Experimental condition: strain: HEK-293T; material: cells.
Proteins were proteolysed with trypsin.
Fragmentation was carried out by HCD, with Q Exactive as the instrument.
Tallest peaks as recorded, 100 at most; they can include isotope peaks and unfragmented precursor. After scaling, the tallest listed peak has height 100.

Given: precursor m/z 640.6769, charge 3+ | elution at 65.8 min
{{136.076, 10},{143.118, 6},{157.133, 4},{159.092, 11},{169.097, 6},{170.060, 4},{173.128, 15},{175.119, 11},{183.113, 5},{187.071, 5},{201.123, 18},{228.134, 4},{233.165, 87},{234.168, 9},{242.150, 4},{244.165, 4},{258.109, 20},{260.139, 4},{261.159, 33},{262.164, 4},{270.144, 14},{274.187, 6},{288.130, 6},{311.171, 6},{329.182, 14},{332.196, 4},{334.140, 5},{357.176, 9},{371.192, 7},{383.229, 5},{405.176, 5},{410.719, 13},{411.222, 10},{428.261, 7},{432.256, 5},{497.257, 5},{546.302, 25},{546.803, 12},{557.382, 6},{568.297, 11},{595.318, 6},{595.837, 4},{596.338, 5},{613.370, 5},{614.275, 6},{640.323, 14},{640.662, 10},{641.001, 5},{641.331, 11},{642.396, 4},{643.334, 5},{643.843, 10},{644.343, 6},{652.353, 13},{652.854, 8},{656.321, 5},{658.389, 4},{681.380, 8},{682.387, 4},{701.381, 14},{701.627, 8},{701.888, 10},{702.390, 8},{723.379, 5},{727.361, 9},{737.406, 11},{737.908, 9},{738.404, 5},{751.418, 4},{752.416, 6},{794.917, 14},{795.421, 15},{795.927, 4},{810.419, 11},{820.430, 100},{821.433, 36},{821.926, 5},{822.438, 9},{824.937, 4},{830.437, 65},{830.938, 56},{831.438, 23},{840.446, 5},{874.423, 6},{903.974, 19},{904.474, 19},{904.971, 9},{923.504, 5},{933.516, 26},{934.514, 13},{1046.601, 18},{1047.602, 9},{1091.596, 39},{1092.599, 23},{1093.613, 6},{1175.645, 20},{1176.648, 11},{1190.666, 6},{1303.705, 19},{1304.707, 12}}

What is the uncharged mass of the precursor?
1919.009 Da, found by subtracting 1.00728 from the m/z and multiplying the difference by 3.

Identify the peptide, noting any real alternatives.
LFADAVQELLPQYKER (0.99)

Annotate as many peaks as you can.
136.076	imm(Y)
175.119	y1
187.071	int(AD)
228.134	int(VQ)
233.165	a2
234.168	a2 isotope
258.109	int(QE)
261.159	b2
262.164	b2 isotope
332.196	b3
334.140	int(FAD)
357.176	int(VQE)
371.192	int(QEL)
405.176	int(FADA)
410.719	y6 2+
411.222	y6 2+ isotope
432.256	y3
595.318	y4
643.843	y10-NH3 2+
644.343	y10-NH3 2+ isotope
652.353	y10 2+
652.854	y10 2+ isotope
723.379	y5
737.406	y12 2+
737.908	y12 2+ isotope
738.404	y12 2+ 2nd isotope
794.917	y13 2+
795.421	y13 2+ isotope
795.927	y13 2+ 2nd isotope
820.430	y6
821.433	y6 isotope
822.438	y6 2nd isotope
830.437	y14 2+
830.938	y14 2+ isotope
831.438	y14 2+ 2nd isotope
874.423	b8
903.974	y15 2+
904.474	y15 2+ isotope
904.971	y15 2+ 2nd isotope
933.516	y7
934.514	y7 isotope
1046.601	y8
1047.602	y8 isotope
1175.645	y9
1176.648	y9 isotope
1303.705	y10
1304.707	y10 isotope

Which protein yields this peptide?
DNA replication licensing factor MCM7 (MCM7, P33993), residues 76 to 91.